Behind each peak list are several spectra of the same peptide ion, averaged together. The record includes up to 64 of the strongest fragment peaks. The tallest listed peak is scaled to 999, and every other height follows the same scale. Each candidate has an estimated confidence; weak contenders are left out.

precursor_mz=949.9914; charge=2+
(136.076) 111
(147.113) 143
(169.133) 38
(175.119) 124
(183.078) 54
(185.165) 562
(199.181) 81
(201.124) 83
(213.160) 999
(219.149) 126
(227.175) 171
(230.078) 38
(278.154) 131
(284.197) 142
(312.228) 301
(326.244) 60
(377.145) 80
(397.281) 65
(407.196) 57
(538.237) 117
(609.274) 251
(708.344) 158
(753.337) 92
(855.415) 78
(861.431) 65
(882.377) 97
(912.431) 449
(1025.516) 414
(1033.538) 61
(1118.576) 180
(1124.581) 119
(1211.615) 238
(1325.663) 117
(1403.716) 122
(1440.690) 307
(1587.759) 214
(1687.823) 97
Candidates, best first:
* IVVFN[+0.9840]NSVLGFVAMEMK (0.90)
* IVVFNN[+0.9840]SVLGFVAMEMK (0.05)
Molecular formula: C87H139N19O24S2
Calculated mass: 1897.9682 Da
Matched intensity: 73%
Bonds covered: 15 of 16
Protein: Pyruvate dehydrogenase [ubiquinone] (poxB, P07003)
Position in protein: 455-471
Organism: Escherichia coli
Order not fixed by the main ion series: I1-V2
Peaks accounted for, assuming the first:
(136.076) 111 "n/a"
(147.113) 143 "y1+"
(169.133) 38 "n/a"
(175.119) 124 "n/a"
(183.078) 54 "n/a"
(185.165) 562 "a2+"
(199.181) 81 "n/a"
(201.124) 83 "n/a"
(213.160) 999 "b2+"
(219.149) 126 "n/a"
(227.175) 171 "n/a"
(230.078) 38 "int(N[+0.9840]N)"
(278.154) 131 "y2+"
(284.197) 142 "n/a"
(312.228) 301 "b3+"
(326.244) 60 "n/a"
(377.145) 80 "int(FN[+0.9840]N)"
(397.281) 65 "n/a"
(407.196) 57 "y3+"
(538.237) 117 "y4+"
(609.274) 251 "y5+"
(708.344) 158 "y6+"
(753.337) 92 "n/a"
(855.415) 78 "y7+"
(861.431) 65 "n/a"
(882.377) 97 "n/a"
(912.431) 449 "y8+"
(1025.516) 414 "y9+"
(1033.538) 61 "n/a"
(1118.576) 180 "n/a"
(1124.581) 119 "y10+"
(1211.615) 238 "y11+"
(1325.663) 117 "y12+"
(1403.716) 122 "n/a"
(1440.690) 307 "y13+"
(1587.759) 214 "y14+"
(1687.823) 97 "n/a"

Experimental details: The sample originates from Escherichia coli. Acquired with HCD fragmentation.